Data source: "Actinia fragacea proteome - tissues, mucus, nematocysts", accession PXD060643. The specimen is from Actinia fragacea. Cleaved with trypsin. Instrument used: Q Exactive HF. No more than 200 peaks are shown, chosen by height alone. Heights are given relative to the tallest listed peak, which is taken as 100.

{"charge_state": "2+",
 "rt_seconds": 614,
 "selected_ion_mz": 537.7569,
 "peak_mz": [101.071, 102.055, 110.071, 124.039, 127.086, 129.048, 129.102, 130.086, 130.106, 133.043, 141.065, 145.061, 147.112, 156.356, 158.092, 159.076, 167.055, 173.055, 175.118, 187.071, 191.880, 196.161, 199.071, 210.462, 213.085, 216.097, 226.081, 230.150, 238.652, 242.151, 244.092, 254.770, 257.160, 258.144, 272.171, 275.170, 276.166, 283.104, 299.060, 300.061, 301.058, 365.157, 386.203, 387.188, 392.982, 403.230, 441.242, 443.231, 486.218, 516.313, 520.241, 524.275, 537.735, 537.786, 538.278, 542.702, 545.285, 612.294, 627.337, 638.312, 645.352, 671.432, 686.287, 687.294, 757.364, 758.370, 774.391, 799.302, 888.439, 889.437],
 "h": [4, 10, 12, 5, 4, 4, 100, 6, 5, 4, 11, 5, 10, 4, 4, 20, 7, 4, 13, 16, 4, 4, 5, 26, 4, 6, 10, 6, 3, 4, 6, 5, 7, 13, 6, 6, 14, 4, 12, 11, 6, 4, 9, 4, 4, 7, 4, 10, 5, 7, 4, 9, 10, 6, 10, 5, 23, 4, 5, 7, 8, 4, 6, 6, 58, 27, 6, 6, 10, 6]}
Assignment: GENEELQQK (firm, 99%)
Modified residues: none
Precursor mass error: +0.3 ppm
Residues whose order the peaks leave open: G1-E2
Annotated peaks: 129.102: y1-18; 757.364: y6-17; 758.370: y6-17 M+1; 159.076: a2; 187.071: b2; 258.144: y2-17; 888.439: y7; 102.055: imm. E; 147.112: y1; 386.203: y3-17; 645.352: y5; 516.313: y4; 403.230: y3; 257.160: y2-18; 774.391: y6; 889.437: y7 M+1; 275.170: y2; 130.086: y1-17; 627.337: y5-18; 486.218: internal-NEEL; 130.106: y1-18 M+1; 101.071: imm. Q; 283.104: b3-18